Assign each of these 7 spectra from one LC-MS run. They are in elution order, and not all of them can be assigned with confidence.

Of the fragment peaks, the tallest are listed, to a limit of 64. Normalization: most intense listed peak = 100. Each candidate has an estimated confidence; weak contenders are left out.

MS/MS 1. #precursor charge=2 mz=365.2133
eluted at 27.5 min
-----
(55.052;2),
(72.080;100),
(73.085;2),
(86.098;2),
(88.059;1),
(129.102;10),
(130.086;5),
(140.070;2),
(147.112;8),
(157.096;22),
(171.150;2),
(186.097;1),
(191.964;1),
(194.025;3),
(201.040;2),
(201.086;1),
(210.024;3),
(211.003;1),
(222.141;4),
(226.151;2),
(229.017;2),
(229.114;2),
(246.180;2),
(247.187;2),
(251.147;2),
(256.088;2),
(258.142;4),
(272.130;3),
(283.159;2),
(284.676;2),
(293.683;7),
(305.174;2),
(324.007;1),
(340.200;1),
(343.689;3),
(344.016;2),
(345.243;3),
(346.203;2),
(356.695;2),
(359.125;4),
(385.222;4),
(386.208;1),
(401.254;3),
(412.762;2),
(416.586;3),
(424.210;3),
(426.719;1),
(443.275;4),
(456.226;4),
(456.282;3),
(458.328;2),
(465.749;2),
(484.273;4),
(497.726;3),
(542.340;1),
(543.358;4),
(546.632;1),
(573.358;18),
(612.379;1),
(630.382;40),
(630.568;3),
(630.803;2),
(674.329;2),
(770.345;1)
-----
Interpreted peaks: none
Candidate sequences: no confident match
Measured neutral mass: 728.412 Da

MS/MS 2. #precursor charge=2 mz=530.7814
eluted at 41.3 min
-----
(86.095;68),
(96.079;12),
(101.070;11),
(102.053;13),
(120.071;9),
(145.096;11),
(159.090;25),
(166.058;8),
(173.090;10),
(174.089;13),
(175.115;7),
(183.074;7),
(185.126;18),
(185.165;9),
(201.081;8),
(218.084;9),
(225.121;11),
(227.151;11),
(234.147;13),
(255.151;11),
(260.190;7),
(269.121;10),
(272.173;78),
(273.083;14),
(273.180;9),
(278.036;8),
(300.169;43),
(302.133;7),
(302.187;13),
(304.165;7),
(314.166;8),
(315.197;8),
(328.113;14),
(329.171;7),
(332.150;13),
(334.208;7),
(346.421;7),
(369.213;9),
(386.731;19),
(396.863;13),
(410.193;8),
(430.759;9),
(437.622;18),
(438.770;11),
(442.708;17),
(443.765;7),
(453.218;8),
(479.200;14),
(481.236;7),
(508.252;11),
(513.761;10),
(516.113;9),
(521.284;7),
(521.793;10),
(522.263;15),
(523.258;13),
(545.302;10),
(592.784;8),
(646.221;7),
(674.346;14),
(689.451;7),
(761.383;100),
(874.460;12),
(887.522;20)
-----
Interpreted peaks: 86.095 -> immonium L/I, 101.070 -> immonium Q, 159.090 -> immonium W, 272.173 -> a2, 300.169 -> b2, 304.165 -> y2, 522.263 -> p-NH3++, 545.302 -> y4, 674.346 -> y5, 761.383 -> y6, 874.460 -> y7
Candidate sequences:
1) WISELQER (likely, 70%)
2) something else (unlikely, 30%)
Measured neutral mass: 1059.548 Da

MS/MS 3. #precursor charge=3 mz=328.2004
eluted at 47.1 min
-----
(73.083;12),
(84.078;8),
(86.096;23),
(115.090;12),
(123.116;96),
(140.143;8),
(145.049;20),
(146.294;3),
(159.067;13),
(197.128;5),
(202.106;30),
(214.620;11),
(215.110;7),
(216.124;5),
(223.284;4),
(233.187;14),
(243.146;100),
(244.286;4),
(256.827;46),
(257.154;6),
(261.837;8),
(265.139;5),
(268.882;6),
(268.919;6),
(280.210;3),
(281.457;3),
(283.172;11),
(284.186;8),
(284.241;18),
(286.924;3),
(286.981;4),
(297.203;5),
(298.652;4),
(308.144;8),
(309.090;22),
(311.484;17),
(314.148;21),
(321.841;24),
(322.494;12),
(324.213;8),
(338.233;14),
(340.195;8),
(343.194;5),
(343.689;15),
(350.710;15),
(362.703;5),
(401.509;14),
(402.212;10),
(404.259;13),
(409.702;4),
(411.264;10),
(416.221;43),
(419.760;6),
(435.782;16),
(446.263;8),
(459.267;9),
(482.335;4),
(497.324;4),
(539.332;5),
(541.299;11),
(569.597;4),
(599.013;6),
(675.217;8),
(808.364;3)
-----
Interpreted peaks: none
Candidate sequences: no confident match
Measured neutral mass: 981.579 Da

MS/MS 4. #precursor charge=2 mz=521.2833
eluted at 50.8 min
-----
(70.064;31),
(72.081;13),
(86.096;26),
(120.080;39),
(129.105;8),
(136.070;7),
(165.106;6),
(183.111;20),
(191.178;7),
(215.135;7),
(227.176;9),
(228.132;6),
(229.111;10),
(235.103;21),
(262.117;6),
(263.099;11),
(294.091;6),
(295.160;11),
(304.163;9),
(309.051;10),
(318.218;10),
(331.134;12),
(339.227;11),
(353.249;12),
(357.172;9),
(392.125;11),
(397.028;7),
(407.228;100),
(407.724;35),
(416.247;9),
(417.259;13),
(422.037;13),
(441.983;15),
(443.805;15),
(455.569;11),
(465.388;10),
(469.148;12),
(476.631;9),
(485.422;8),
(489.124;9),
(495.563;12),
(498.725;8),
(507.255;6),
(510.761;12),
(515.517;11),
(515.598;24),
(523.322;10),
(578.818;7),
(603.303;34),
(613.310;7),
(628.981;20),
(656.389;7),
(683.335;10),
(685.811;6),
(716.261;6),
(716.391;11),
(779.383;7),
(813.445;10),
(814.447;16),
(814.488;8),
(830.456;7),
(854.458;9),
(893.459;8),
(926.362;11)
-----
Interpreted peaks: 70.064 -> immonium P, 86.096 -> immonium L/I, 304.163 -> y2, 407.228 -> y7++, 603.303 -> y5, 716.391 -> y6, 813.445 -> y7
Candidate sequences:
1) LDPLGLEER (possible, 60%)
2) something else (possible, 40%)
Measured neutral mass: 1040.552 Da

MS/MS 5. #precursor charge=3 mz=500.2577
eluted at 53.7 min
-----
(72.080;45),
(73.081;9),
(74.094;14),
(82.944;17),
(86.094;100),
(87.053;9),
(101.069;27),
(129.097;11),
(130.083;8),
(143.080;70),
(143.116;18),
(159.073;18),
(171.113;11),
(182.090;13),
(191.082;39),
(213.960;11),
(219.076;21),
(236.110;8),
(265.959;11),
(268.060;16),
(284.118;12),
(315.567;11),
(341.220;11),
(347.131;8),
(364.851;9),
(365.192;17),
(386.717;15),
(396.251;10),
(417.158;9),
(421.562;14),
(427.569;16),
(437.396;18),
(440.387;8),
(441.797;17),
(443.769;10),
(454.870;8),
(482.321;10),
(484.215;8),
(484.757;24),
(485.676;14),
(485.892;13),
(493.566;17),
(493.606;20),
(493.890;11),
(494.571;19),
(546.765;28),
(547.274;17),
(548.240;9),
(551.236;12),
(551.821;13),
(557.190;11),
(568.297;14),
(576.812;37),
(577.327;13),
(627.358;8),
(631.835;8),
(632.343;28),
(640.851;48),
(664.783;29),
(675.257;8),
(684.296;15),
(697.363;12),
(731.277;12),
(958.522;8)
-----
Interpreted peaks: none
Candidate sequences: not identified
Measured neutral mass: 1497.751 Da

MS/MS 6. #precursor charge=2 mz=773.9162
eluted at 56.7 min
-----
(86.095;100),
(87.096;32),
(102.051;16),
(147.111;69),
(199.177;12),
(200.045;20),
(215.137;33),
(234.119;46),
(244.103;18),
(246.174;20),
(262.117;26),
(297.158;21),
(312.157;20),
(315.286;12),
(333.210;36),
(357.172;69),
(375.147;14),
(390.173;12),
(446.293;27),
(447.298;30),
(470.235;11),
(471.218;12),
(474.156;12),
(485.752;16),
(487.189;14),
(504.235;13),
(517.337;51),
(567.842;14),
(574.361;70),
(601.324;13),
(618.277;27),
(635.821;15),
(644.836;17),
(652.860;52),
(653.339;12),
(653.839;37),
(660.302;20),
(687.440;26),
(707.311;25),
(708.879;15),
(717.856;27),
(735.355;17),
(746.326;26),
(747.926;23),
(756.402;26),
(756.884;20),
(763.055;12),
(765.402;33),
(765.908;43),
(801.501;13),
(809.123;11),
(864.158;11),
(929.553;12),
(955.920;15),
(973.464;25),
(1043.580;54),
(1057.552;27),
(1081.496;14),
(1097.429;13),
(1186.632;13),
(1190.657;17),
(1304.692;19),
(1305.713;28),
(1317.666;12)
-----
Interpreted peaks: 86.095 -> immonium L/I, 147.111 -> y1, 215.137 -> a2, 262.117 -> int NF, 333.210 -> y3, 357.172 -> b3, 390.173 -> int FNQ, 446.293 -> y4, 470.235 -> int NQNI, 517.337 -> y5, 574.361 -> y6, 618.277 -> b5, 652.860 -> y12++, 687.440 -> y7, 765.402 -> p-NH3++, 765.908 -> p-NH3++ M+1, 929.553 -> y9, 973.464 -> b8, 1043.580 -> y10, 1190.657 -> y11, 1304.692 -> y12
Candidate sequences:
1) IENFNQNIGALSVK (probable, 90%)
2) IENFNQNVAALSVK (unlikely, 10%)
Matched intensity: 50%
Measured neutral mass: 1545.818 Da

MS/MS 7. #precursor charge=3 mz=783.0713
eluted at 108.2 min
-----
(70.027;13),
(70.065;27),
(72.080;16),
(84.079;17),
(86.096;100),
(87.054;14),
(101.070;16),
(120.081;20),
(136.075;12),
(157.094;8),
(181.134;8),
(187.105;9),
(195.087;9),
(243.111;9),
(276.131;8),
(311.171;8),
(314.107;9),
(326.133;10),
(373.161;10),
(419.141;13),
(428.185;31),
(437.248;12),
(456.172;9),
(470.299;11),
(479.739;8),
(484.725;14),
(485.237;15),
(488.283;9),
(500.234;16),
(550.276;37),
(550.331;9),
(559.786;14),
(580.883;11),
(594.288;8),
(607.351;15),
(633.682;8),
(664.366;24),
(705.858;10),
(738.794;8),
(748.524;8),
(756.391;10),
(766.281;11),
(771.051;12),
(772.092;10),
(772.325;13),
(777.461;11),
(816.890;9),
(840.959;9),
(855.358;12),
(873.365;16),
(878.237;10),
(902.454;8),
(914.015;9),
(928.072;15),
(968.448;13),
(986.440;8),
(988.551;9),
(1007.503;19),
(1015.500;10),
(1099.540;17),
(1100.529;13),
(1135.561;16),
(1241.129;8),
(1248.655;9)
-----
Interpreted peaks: none
Candidate sequences: no confident match
Measured neutral mass: 2346.192 Da

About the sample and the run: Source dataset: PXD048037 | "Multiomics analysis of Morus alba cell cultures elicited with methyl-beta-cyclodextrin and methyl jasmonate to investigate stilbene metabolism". Biological source: Morus alba. Morus alba cell suspension cultures were elicited with methyl-beta-cyclodextrin plus methyl jasmonate to study stilbene biosynthesis. Elicited and control cultures were sampled over a time course, and label-free proteomics was run at 24, 48 and 72 hours alongside RNA-seq used to reannotate the genome. Experimental condition: material: suspension culture cells; extract: total protein, phenol extraction, tryptic digest; time: 72 h. Protease used: trypsin. Mass spectrometer 6550 iFunnel Q-TOF LC/MS, fragmentation CID.